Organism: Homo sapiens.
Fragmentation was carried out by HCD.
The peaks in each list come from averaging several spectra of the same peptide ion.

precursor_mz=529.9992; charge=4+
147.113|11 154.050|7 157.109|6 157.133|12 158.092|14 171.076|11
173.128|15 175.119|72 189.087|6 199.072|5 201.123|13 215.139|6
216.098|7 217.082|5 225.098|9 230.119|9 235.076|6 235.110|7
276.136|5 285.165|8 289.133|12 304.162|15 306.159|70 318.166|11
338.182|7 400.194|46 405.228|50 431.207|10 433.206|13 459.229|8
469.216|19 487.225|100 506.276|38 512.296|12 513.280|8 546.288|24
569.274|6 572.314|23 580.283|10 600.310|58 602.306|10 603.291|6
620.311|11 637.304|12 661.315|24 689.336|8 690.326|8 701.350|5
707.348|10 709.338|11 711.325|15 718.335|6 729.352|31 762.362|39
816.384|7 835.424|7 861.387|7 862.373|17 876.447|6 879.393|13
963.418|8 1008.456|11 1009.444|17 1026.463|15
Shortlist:
  RQDSLESM[Oxidation]KFGDSNTVMR (very high, 99%)
PTMs: oxidation on M8
Intensity explained: 72%
Protein match: Desmoplakin (DSP, P15924)
Assignments:
147.113|11 [unknown] 154.050|7 [unknown] 157.109|6 [y1-H2O+] 157.133|12 [unknown] 158.092|14 [y1-NH3+] 171.076|11 [unknown]
173.128|15 [SL-CO internal] 175.119|72 [y1+] 189.087|6 [ES-CO internal] 199.072|5 [ES-H2O internal] 201.123|13 [SL internal] 215.139|6 [unknown]
216.098|7 [NT internal] 217.082|5 [ES internal] 225.098|9 [unknown] 230.119|9 [unknown] 235.076|6 [SM[Oxidation] internal] 235.110|7 [b4-H2O++]
276.136|5 [M[Oxidation]K internal] 285.165|8 [b2+] 289.133|12 [y2-NH3+] 304.162|15 [unknown] 306.159|70 [y2+] 318.166|11 [unknown]
338.182|7 [unknown] 400.194|46 [b3+] 405.228|50 [y3+] 431.207|10 [unknown] 433.206|13 [unknown] 459.229|8 [a4+]
469.216|19 [b4-H2O+] 487.225|100 [b4+] 506.276|38 [y4+] 512.296|12 [unknown] 513.280|8 [unknown] 546.288|24 [unknown]
569.274|6 [y10-NH3++] 572.314|23 [a5+] 580.283|10 [unknown] 600.310|58 [b5+] 602.306|10 [y5-H2O+] 603.291|6 [y5-NH3+]
620.311|11 [unknown] 637.304|12 [unknown] 661.315|24 [unknown] 689.336|8 [y6-H2O+] 690.326|8 [y6-NH3+] 701.350|5 [a6+]
707.348|10 [y6+] 709.338|11 [unknown] 711.325|15 [unknown] 718.335|6 [unknown] 729.352|31 [b6+] 762.362|39 [unknown]
816.384|7 [b7+] 835.424|7 [unknown] 861.387|7 [y8-H2O+] 862.373|17 [y8-NH3+] 876.447|6 [unknown] 879.393|13 [y8+]
963.418|8 [b8+] 1008.456|11 [y9-H2O+] 1009.444|17 [y9-NH3+] 1026.463|15 [y9+]